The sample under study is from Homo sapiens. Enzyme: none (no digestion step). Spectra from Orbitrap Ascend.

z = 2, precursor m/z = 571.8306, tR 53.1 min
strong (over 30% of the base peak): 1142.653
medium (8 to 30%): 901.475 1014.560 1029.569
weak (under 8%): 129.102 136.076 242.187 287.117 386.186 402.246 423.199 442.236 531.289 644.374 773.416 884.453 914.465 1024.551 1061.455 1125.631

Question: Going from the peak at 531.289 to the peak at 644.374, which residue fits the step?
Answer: The gap equals 113.085 and corresponds to leucine or isoleucine (L/I), which has a residue mass of 113.084.

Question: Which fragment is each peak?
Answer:
| m/z | ion |
|---|---|
| 242.187 | b2+ |
| 402.246 | y3+ |
| 442.236 | y7-H2O++ |
| 531.289 | y4+ |
| 644.374 | y5+ |
| 773.416 | y6+ |
| 884.453 | y7-NH3+ |
| 901.475 | y7+ |
| 1014.560 | y8+ |
| 1142.653 | p+ |

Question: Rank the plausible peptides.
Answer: KLQELENRL [0.99]

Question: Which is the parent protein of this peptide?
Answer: Nesprin-2 (SYNE2, Q8WXH0), residues 2291 to 2299.

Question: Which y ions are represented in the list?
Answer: y3, y4, y5, y6, y7 and y8.

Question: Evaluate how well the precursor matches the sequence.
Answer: The m/z calculates to 571.8300, so the error is +1.0 ppm.